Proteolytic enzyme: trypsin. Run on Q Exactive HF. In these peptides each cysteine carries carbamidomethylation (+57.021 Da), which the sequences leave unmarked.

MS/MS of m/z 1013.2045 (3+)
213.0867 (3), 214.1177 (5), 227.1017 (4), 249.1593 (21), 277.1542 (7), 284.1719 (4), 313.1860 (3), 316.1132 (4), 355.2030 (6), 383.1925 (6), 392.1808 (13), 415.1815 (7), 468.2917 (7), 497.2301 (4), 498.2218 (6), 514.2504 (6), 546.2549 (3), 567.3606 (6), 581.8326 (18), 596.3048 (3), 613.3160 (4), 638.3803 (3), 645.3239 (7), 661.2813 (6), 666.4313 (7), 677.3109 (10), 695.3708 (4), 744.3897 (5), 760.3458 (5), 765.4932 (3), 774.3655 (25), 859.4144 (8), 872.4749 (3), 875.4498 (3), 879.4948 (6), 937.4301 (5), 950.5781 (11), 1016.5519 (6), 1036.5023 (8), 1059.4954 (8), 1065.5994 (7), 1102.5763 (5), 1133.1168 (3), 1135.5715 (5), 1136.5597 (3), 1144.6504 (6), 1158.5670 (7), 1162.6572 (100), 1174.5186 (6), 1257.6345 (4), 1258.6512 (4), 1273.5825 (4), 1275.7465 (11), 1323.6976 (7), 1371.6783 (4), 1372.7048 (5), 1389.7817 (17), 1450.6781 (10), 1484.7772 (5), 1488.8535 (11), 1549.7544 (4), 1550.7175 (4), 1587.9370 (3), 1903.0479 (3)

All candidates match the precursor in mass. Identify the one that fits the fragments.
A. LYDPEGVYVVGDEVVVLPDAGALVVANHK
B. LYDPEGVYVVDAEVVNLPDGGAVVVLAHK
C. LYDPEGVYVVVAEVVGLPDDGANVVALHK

B - LYDPEGVYVVDAEVVNLPDGGAVVVLAHK.

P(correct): 99%
Fragment annotation: 213.0867: internal DP, 214.1177: internal VN, 227.1017: internal PE, 249.1593: a(2), 277.1542: b(2), 284.1719: y(2), 313.1860: internal VVN, 316.1132: internal DAE, 355.2030: y(3), 383.1925: internal PEGV, 392.1808: b(3), 415.1815: internal VDAE, 468.2917: y(4), 546.2549: internal PEGVY, 567.3606: y(5), 581.8326: y(12) 2+, 638.3803: y(13) 2+, 645.3239: internal PEGVYV, 666.4313: y(6), 765.4932: y(7), 774.3655: b(7), 937.4301: b(8), 950.5781: y(10), 1036.5023: b(9), 1065.5994: y(11), 1135.5715: b(10), 1144.6504: y(12)-H2O, 1162.6572: y(12), 1275.7465: y(13), 1323.6976: y(26) 2+, 1372.7048: y(27)-NH3 2+, 1389.7817: y(14), 1450.6781: b(13), 1488.8535: y(15), 1549.7544: b(14), 1587.9370: y(16), 1903.0479: y(19)